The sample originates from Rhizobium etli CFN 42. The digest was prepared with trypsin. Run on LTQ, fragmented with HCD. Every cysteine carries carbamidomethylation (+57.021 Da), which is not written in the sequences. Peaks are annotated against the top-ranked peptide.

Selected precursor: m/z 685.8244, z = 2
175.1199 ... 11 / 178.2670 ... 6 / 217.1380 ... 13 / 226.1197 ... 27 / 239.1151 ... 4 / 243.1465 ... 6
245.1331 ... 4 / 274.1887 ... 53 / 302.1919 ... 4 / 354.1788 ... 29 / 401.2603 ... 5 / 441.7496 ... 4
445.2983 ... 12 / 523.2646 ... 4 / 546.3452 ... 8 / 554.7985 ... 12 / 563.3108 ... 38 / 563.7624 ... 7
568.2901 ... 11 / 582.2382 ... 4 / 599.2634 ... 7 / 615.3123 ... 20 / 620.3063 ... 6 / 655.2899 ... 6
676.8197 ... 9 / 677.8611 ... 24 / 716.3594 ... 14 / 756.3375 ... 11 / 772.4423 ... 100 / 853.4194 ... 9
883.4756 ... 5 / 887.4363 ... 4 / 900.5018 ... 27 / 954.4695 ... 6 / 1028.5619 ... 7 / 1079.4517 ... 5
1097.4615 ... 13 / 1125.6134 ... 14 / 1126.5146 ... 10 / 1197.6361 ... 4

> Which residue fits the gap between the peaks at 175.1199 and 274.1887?
The spacing of 99.0688 matches valine (V), whose residue mass is 99.0684.

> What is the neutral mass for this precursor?
Neutral mass: 1369.634 Da; formula: (m/z − 1.00728) × 2.

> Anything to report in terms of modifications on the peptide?
No, nothing to report.

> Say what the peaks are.
y1 = 175.12 | a2 = 217.14 | b2 = 245.13 | y2 = 274.19 | y10^2+ = 563.76 | y5 = 615.31 | y11^2+ = 620.31 | b6 = 655.29 | precursor-H2O^2+ = 676.82 | y6 = 716.36 | b7 = 756.34 | y7 = 853.42 | y8 = 954.47 | b10-H2O = 1079.45 | b10 = 1097.46 | y10 = 1126.51

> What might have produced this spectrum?
MLGDTHTPEDVR
Chance of being right: 99%

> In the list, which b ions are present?
b2, b6, b7 and b10.

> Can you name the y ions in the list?
y1, y2, y5, y6, y7, y8, y10 and y11.

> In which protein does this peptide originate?
Hypothetical conserved protein (RHE_CH00257, Q2KDK6), residues 155 to 166.

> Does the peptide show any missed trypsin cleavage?
The peptide contains none.